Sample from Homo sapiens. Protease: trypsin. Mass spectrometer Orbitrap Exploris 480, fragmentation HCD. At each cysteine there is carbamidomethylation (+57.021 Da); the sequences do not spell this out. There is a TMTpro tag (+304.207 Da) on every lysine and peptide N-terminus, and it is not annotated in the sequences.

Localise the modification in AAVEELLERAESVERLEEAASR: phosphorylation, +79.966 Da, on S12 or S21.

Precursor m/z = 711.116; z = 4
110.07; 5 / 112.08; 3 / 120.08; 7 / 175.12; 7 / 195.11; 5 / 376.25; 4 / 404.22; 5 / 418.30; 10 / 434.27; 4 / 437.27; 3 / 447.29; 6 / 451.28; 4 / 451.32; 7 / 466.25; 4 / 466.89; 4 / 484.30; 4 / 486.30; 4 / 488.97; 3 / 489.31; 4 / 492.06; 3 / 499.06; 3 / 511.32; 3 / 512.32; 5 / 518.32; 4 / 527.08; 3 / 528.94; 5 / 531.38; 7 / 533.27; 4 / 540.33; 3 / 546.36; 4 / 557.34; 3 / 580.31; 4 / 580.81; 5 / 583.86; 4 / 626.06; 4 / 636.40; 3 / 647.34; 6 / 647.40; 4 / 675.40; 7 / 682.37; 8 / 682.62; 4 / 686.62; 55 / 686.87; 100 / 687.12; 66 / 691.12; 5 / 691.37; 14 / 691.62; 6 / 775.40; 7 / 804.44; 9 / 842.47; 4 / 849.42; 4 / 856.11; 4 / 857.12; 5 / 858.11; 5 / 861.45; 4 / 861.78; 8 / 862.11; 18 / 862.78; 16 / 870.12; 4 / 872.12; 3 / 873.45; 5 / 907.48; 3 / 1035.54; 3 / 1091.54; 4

Placement on S12 fits y4 at 404.22, y8²⁺ at 466.25 and y7 at 775.40; placement on S21 does not. The site of modification is S12; the peptide is AAVEELLERAES[Phospho]VERLEEAASR.

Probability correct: 0.99
Fragment matches: 175.12 = y1; 404.22 = y4; 533.27 = y5; 775.40 = y7; 466.25 = y8²⁺; 580.31 = y10²⁺; 376.25 = b1; 447.29 = b2; 546.36 = b3; 675.40 = b4; 804.44 = b5; 842.47 = b13-H3PO4²⁺; 647.40 = a4; 686.62 = parent-H3PO4⁴⁺; 512.32 = int LLER; 580.81 = y10²⁺ iso1; 686.87 = parent-H3PO4⁴⁺ iso1; 687.12 = parent-H3PO4⁴⁺ iso2